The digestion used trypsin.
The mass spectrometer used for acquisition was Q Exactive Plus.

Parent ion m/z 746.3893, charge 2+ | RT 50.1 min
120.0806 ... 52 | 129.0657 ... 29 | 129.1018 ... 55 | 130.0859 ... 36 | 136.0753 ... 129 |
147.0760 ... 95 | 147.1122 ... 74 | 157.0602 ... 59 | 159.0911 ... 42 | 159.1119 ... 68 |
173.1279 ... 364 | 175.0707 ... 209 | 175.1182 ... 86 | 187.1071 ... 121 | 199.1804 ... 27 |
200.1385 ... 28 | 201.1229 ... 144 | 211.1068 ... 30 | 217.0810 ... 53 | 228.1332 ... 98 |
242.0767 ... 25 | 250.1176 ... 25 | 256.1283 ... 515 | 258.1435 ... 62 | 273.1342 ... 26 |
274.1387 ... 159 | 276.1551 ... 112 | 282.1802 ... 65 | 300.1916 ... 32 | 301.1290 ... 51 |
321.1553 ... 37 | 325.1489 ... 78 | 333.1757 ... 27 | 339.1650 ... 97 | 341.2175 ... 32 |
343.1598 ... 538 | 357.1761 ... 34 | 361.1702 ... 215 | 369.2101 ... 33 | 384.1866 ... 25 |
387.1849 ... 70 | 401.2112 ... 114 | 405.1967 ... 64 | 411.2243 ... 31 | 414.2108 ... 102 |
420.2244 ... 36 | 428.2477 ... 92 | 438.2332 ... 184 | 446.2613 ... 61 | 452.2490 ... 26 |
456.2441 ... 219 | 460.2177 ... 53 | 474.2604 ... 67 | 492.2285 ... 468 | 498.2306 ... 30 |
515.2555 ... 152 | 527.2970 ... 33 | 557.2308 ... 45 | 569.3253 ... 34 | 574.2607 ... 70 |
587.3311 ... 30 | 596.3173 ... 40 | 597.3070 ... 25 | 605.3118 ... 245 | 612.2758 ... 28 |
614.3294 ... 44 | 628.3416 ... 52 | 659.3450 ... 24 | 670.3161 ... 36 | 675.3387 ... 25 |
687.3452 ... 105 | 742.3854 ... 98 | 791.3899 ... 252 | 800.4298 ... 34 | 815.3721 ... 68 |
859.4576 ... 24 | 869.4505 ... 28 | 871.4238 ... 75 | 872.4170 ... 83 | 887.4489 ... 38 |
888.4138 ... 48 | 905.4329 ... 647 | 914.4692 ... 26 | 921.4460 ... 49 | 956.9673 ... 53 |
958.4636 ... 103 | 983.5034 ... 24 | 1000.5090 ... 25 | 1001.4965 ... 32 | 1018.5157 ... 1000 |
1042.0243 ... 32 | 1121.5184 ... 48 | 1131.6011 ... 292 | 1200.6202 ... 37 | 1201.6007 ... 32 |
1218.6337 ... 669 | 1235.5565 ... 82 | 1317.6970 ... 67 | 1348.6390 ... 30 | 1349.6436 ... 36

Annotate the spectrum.
147.1122 → y1
276.1551 → y2
405.1967 → y3
492.2285 → y4
605.3118 → y5
791.3899 → y6
905.4329 → y7
1018.5157 → y8
1131.6011 → y9
1218.6337 → y10
1317.6970 → y11
175.0707 → b2
274.1387 → b3
361.1702 → b4
129.1018 → y1-H2O
130.0859 → y1-NH3
258.1435 → y2-H2O
387.1849 → y3-H2O
888.4138 → y7-NH3
1000.5090 → y8-H2O
1001.4965 → y8-NH3
1200.6202 → y10-H2O
1201.6007 → y10-NH3
157.0602 → b2-H2O
256.1283 → b3-H2O
343.1598 → b4-H2O
456.2441 → b5-H2O
569.3253 → b6-H2O
869.4505 → b8-H2O
147.0760 → a2
333.1757 → a4
159.1119 → SV-CO internal
173.1279 → SI-CO internal
187.1071 → SV internal
200.1385 → IN-CO internal
201.1229 → SI internal
217.0810 → SE internal
228.1332 → IN internal
273.1342 → NW-CO internal
282.1802 → VSI-H2O internal
300.1916 → VSI internal
301.1290 → NW internal
341.2175 → IIN internal
414.2108 → INW internal
428.2477 → SIIN internal
527.2970 → IINW internal
159.0911 → imm(W)

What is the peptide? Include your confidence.
SSVSIINWLSEEK
Match confidence: 0.99

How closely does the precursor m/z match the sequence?
We calculate m/z 746.3881, so the error is +1.6 ppm.